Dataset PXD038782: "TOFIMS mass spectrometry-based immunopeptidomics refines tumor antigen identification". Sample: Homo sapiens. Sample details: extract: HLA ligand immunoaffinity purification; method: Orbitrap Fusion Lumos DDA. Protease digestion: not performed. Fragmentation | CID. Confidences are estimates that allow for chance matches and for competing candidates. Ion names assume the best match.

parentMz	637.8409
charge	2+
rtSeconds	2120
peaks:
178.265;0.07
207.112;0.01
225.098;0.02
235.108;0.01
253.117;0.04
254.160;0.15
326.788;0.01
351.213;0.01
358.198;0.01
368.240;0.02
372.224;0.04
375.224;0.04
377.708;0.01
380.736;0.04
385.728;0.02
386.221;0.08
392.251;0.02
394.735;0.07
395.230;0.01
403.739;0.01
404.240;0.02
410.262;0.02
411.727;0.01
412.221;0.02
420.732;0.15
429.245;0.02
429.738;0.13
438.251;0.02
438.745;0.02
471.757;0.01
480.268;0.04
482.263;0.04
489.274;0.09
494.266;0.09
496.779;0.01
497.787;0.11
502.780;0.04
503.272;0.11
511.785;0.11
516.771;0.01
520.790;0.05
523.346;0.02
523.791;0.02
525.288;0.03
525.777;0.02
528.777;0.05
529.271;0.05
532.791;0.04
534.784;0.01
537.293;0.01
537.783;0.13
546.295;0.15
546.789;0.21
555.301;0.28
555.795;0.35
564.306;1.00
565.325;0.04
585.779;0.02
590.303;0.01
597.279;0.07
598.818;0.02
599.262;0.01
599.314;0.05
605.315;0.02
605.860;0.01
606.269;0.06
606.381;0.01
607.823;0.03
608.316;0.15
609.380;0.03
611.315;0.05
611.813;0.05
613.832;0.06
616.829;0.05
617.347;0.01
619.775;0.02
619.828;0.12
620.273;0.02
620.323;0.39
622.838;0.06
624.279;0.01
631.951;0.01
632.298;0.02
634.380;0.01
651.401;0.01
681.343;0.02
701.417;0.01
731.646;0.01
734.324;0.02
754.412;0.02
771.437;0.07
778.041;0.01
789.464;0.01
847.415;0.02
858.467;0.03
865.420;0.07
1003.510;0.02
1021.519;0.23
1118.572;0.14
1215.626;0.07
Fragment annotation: 235.11 = y(2)-H2O; 253.12 = y(2); 254.16 = b(2); 385.73 = b(6)-H2O++; 386.22 = b(6)-NH3++; 392.25 = b(3)-H2O; 394.74 = b(6)++; 410.26 = b(3); 429.25 = b(7)-H2O++; 429.74 = b(7)-NH3++; 438.25 = b(7)++; 502.78 = b(8)-H2O++; 503.27 = b(8)-NH3++; 511.79 = b(8)++; 523.35 = b(4); 546.30 = b(9)-H2O++; 546.79 = b(9)-NH3++; 555.30 = b(9)++; 606.27 = y(5)-H2O; 624.28 = y(5); 634.38 = b(5)-NH3; 651.40 = b(5); 734.32 = y(6)-H2O; 771.44 = b(6)-NH3; 847.42 = y(7)-H2O; 858.47 = b(7)-NH3; 865.42 = y(7); 1003.51 = y(8)-H2O; 1021.52 = y(8); 1118.57 = y(9)
Likeliest peptide: RPRLQHSFSF (0.99)
Mods: none
Mass error: -0.6 ppm
Protein's organism: Homo sapiens
Stretches of unproven order: none